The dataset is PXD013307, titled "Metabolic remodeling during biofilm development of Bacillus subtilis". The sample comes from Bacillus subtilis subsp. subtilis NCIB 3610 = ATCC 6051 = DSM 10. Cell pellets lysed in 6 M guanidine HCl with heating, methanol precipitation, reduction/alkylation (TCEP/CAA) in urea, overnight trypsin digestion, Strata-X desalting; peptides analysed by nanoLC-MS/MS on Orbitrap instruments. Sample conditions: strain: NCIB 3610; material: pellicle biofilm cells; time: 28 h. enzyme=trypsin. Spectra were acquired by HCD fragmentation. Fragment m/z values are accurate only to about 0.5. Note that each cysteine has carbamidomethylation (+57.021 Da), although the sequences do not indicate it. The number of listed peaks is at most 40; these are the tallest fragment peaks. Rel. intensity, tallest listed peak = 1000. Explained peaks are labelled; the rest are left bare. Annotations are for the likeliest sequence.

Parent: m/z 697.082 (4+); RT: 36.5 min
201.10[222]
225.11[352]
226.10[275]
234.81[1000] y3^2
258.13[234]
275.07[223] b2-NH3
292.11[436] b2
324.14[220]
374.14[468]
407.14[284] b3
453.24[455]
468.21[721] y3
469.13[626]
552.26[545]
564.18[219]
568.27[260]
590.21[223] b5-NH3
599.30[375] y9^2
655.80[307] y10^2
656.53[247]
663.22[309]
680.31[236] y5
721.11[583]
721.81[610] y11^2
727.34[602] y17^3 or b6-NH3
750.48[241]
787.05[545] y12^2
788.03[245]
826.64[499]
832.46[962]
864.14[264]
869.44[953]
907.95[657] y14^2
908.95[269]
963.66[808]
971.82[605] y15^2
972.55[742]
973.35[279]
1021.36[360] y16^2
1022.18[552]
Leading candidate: YQDLSHVQNQMMLFQNQPDHRR (confidence 99%)
Modified residues: none | Molecular formula: C118H181N39O36S2 | Monoisotopic mass: 2784.2973 Da | Matched intensity: 40% | Bond coverage: 11 of 21 | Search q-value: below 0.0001 | Protein's organism: Bacillus subtilis | Measured neutral mass: 2784.299 Da | Residues the ladder does not order: Y1-Q2, L4-H6, N9-Q10, F14-Q17, P18-D19, H20-R22